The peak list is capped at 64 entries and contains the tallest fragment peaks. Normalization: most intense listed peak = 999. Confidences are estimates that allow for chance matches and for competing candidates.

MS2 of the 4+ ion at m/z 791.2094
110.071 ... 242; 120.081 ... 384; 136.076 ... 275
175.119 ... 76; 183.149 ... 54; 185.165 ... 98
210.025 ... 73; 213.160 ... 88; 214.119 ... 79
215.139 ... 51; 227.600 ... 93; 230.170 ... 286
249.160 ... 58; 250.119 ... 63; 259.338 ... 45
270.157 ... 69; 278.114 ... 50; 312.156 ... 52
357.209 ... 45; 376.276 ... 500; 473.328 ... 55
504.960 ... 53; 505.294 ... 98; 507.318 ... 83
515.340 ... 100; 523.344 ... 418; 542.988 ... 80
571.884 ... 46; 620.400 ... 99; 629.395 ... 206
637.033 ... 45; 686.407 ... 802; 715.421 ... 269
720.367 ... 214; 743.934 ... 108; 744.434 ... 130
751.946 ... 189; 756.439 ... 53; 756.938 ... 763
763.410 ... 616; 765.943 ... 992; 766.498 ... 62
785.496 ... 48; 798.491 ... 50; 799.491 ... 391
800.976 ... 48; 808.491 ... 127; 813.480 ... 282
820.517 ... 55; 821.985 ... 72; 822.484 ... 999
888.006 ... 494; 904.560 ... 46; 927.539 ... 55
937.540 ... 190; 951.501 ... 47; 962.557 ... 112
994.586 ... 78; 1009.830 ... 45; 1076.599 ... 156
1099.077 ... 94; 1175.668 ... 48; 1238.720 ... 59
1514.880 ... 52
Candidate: (tmt)-K(tmt)LISELDDGTLMVLVNYIYFK(tmt) 99%
Mods: a TMT 6/10/11-plex tag on the N-terminus, a TMT 6/10/11-plex tag on K1 and a TMT 6/10/11-plex tag on K21
Elemental formula: C140[13C]12H244N27[15N]3O39S
Theoretical neutral mass: 3160.8066 Da
Precursor error: +0.6 ppm
Intensity explained: 70%
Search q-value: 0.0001
Protein match: Serine (or cysteine) peptidase inhibitor, clade A, member 3K (Serpina3k, A0A0R4J0I1)
Residues: 193-213
What each peak is:
| m/z | ion |
|---|---|
| 376.276 | y(1)+ |
| 523.344 | y(2)+ |
| 686.407 | y(3)+ |
| 799.491 | y(4)+ |
| 962.557 | y(5)+ |
| 1076.599 | y(6)+ |
| 1175.668 | y(7)+ |
| 515.340 | b(5)++ |
| 571.884 | b(6)++ |
| 629.395 | b(7)++ |
| 715.421 | b(9)++ |
| 765.943 | b(10)++ |
| 822.484 | b(11)++ |
| 888.006 | b(12)++ |
| 937.540 | b(13)++ |
| 1238.720 | b(18)++ |
| 756.938 | b(10)-H2O++ |
| 813.480 | b(11)-H2O++ |
| 185.165 | int. VL-CO |
| 213.160 | int. VL |
| 214.119 | int. VN |
| 215.139 | int. TL |
| 250.119 | int. NY-CO |
| 278.114 | int. NY |
| 120.081 | imm. F |
| 136.076 | imm. Y |
| 230.170 | tag ion |

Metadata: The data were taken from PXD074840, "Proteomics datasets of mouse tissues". The sample was obtained from Mus musculus. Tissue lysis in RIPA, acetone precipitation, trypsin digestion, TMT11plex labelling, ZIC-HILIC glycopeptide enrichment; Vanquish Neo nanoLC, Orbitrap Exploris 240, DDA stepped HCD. The sample: strain: C57BL/6N; sex: male and female mixed in TMT set. The protease here was trypsin. The fragmentation method was HCD, and the measurements were made on Orbitrap Exploris 240.